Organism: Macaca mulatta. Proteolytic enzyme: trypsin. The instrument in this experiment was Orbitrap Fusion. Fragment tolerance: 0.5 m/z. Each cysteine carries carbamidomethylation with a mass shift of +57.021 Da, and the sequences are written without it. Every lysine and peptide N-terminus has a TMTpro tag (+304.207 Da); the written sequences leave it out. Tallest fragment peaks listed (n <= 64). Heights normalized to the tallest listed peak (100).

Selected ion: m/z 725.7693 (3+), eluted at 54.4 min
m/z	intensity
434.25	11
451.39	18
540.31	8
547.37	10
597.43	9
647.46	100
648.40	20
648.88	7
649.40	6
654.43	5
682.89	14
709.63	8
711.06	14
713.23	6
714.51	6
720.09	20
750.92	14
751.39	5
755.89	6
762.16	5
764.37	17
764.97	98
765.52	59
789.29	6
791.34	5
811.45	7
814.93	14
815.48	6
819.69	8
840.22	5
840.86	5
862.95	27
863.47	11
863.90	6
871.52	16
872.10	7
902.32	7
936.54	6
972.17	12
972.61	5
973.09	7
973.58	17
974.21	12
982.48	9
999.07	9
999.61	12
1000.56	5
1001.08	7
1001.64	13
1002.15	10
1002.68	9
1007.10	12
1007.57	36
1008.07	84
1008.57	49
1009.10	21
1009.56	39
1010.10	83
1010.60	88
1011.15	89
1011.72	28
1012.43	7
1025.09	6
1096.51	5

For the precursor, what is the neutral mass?
2174.286 Da [(m/z − 1.00728) × 3].

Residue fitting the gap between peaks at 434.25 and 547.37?
Observed difference: 113.12. Matching residue: leucine or isoleucine (L/I). Residue mass: 113.08.

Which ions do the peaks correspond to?
b1	434.25
y1	451.39
b2	547.37
y5²⁺	597.43
y3	647.46
y6²⁺	654.43
y7²⁺	682.89
parent-H2O³⁺	720.09
y8²⁺	764.37
b4	811.45
y9²⁺	814.93
y10²⁺	871.52
b6	982.48
b7	1096.51

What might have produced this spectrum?
- EITYGNNKPVK, 99%

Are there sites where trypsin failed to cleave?
Missed sites: 0.

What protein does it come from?
Acrosin (ACR, F7G426), residues 107 to 117 (other genes whose proteins hold it: 1).

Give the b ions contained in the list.
b1, b2, b4, b6 and b7.